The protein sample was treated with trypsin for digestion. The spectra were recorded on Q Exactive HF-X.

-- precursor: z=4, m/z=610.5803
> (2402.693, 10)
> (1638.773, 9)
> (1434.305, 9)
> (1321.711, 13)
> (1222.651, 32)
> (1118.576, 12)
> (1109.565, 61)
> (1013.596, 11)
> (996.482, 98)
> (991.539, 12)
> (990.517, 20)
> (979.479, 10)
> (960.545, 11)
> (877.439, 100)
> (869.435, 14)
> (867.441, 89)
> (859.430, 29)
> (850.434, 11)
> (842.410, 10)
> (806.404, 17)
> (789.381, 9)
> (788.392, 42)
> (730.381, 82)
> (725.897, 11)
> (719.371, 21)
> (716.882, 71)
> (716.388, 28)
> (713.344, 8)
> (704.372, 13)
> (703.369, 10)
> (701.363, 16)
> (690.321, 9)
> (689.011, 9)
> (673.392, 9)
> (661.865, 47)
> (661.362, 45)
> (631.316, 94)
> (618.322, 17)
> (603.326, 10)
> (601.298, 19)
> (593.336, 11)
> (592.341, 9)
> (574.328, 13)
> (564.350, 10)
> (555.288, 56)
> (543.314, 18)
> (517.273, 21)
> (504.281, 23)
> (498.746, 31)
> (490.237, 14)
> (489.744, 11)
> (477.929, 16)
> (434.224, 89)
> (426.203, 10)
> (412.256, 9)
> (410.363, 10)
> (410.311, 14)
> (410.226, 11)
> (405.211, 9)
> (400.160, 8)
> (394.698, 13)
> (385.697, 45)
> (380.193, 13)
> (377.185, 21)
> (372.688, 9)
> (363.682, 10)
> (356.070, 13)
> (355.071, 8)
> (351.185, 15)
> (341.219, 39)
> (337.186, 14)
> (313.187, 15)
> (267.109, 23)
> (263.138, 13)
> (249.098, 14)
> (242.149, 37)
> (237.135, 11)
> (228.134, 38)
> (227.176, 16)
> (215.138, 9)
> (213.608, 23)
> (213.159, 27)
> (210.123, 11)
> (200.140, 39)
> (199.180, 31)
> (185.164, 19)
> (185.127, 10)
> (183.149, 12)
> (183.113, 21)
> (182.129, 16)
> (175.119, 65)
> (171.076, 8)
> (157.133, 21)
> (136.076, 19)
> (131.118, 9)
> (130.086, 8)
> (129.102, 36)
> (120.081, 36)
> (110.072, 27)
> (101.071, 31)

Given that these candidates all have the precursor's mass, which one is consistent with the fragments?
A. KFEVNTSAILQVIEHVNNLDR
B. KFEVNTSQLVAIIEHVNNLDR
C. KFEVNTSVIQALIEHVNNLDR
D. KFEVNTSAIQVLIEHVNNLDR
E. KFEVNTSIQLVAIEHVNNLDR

D, peptide KFEVNTSAIQVLIEHVNNLDR.

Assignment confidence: high, 99%
Labelled peaks: Q immonium (101.071), H immonium (110.072), F immonium (120.081), int. AI-CO (157.133), y1 (175.119), int. AI (185.127), int. VL-CO (185.164), int. LI-CO (199.180), int. QV-CO (200.140), int. VL (213.159), int. LI (227.176), int. QV (228.134), int. HV (237.135), int. IQ (242.149), int. EH-H2O (249.098), int. EH (267.109), int. AIQ (313.187), int. IQV (341.219), b6-H2O²⁺ (351.185), int. IEH (380.193), b7-H2O²⁺ (394.698), b3 (405.211), int. AIQV (412.256), y7²⁺ (434.224), y8-H2O²⁺ (489.744), y8-NH3²⁺ (490.237), y8²⁺ (498.746), b4 (504.281), y4 (517.273), y9²⁺ (555.288), b5-NH3 (601.298), b5 (618.322), y5 (631.316), y11²⁺ (661.362), y11²⁺ M+1 (661.865), b6-H2O (701.363), y12-H2O²⁺ (716.388), y12-NH3²⁺ (716.882), b6 (719.371), y6 (730.381), b7-H2O (788.392), b7-NH3 (789.381), b7 (806.404), b8-H2O (859.430), y7 (867.441), b8 (877.439), b9 (990.517), y8 (996.482), y9 (1109.565), b10 (1118.576), y10 (1222.651), y11 (1321.711)